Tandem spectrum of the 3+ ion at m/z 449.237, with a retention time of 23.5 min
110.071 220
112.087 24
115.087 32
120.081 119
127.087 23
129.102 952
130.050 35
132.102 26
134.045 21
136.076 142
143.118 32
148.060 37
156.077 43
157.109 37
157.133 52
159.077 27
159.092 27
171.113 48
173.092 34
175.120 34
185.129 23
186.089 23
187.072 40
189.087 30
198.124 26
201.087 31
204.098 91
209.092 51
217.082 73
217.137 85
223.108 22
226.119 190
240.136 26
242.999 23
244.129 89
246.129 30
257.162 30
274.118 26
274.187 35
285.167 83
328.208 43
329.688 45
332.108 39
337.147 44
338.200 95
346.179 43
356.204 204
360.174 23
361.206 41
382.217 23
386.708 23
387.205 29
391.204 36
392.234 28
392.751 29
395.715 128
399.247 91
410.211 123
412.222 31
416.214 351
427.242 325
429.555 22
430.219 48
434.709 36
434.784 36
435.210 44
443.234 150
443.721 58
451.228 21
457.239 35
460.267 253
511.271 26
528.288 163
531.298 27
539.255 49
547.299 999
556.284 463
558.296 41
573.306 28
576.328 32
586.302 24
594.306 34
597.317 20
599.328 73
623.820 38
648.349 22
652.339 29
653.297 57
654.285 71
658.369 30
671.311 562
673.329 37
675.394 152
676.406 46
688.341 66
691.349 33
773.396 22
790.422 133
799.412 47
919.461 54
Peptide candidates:
1) RQAAEDKSWRV (99%)
Modified residues: none
Formula: C57H92N20O18
Intensity explained: 55%
Bond coverage: 8 of 10
Precursor neutral mass: 1344.689 Da
Residues the ladder does not order: R1-Q2, R10-V11
Fragment ions: 112.087 R-NH3 immonium, 159.092 W immonium, 173.092 int AE-CO, 201.087 int AE, 244.129 int DK, 257.162 y2-NH3, 274.118 int SW, 274.187 y2, 285.167 b2, 328.208 a3, 329.688 y5-NH3^2, 338.200 y5^2, 356.204 b3, 386.708 y6-H2O^2, 387.205 y6-NH3^2, 391.204 b7-H2O^2, 395.715 y6^2, 399.247 a4, 410.211 b4-NH3, 427.242 b4, 430.219 int SWR, 435.210 b8-NH3^2, 443.234 parent-H2O^3, 443.721 b8^2, 451.228 y7-H2O^2, 460.267 y3, 528.288 a5, 539.255 b5-NH3, 547.299 y4, 556.284 b5, 586.302 y10-H2O^2, 653.297 b6-H2O, 654.285 b6-NH3, 658.369 y5-NH3, 671.311 b6, 675.394 y5, 773.396 y6-NH3, 790.422 y6, 799.412 b7, 919.461 y7

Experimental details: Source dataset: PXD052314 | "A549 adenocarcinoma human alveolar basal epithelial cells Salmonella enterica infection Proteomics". The study's record names Escherichia coli and Homo sapiens. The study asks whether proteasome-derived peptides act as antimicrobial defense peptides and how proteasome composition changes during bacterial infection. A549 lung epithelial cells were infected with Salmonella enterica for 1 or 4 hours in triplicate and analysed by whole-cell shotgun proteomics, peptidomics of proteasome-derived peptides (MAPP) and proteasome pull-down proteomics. Sample conditions: strain: A549; material: cells. Enzyme: none (no digestion step). Instrument = Orbitrap Exploris 480; fragmentation = HCD.